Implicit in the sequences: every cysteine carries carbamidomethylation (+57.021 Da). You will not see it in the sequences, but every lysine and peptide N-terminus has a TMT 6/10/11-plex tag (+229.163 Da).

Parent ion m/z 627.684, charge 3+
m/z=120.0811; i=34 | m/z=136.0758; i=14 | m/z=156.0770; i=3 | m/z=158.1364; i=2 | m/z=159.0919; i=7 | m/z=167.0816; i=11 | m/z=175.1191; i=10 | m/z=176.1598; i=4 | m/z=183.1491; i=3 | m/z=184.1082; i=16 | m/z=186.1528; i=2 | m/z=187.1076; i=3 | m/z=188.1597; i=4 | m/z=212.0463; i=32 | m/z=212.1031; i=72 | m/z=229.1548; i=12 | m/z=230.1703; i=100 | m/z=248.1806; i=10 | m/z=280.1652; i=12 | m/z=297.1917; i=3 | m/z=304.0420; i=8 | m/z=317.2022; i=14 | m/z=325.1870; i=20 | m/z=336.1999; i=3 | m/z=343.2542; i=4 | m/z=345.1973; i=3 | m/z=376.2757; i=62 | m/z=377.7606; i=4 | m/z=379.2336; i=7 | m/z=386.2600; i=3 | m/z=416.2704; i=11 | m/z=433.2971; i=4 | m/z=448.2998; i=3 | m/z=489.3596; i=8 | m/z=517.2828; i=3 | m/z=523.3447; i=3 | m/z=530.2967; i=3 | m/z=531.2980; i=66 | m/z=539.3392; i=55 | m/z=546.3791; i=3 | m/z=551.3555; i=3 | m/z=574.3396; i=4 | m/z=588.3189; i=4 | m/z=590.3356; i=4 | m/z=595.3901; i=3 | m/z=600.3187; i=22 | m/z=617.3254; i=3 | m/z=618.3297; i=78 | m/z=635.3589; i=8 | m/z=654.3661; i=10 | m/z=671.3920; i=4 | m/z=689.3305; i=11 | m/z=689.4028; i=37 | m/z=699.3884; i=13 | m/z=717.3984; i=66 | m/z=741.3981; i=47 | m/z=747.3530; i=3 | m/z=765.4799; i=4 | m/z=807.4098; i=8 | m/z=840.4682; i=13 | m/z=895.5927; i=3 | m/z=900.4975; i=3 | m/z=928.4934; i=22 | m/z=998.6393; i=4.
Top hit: SVDSVPNLVSDYK, probability 0.99
Calculated monoisotopic mass: 1880.0297 Da | Explained intensity: 74% | Bonds covered: 11 of 12 | Source protein: All-trans-retinol dehydrogenase [NAD(+)] ADH4 (Adh4, Q9QYY9) | Organism: Mus musculus | Observed mass: 1880.030 Da
Peak annotations:
  230.1703 whole tag
  618.3297 b_4
  212.1031 internal-PN
  531.2980 b_3
  717.3984 b_5
  376.2757 y_1
  539.3392 y_2
  741.3981 y_4
  689.4028 a_5
  600.3187 b_4-H2O
  928.4934 b_7
  325.1870 internal-PNL
  184.1082 internal-PN-CO
  136.0758 Imm-Y
  317.2022 b_1
  699.3884 b_5-H2O
  840.4682 y_5
  416.2704 b_2
  654.3661 y_3
  590.3356 a_4
  900.4975 a_7
  187.1076 internal-SV

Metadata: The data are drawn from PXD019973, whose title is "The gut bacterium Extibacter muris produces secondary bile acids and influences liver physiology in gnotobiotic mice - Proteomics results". Source organism: Mus musculus. Sample details: material: liver. Proteolytic enzyme: trypsin. The peptides were measured on Q Exactive HF.